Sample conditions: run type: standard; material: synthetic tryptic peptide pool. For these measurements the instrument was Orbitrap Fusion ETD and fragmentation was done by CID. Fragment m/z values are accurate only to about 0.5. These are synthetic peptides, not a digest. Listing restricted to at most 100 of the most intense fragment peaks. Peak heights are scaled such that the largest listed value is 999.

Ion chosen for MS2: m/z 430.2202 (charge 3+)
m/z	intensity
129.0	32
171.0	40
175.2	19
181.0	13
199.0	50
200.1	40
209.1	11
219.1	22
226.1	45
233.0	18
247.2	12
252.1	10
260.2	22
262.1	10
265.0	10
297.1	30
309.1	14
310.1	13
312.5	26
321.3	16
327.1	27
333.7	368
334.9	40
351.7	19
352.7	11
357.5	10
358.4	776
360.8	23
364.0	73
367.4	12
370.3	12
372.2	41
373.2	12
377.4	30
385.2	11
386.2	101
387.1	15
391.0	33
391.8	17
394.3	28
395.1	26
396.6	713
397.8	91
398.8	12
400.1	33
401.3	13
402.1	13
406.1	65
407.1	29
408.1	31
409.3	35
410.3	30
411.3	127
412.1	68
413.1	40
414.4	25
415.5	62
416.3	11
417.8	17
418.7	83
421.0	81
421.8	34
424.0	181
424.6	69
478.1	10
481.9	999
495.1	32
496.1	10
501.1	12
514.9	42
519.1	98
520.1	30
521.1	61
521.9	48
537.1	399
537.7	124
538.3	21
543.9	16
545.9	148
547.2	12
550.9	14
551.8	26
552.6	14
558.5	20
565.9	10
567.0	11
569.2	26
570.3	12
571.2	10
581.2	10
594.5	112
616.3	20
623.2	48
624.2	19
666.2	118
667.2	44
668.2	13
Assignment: TPQPAKPYAC(cam)R [0.99]
Formula: C56H89N17O16S; Theoretical neutral mass: 1287.6394 Da; Precursor error: -0.5 ppm; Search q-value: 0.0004; Observed mass: 1287.639 Da
Fragment assignments: y_8 2+ (481.9) | y_10 3+ (396.6) | y_5 2+ (333.7) | y_9 2+ (545.9) | y_5 (666.2) | y_10 2+ (594.5) | b_2 (199.0) | b_6 (623.2) | y_5 13C (667.2) | b_5 (495.1) | b_3 (327.1) | y_4 (569.2) | b_6 13C (624.2) | y_4 13C (570.3) | b_5 13C (496.1)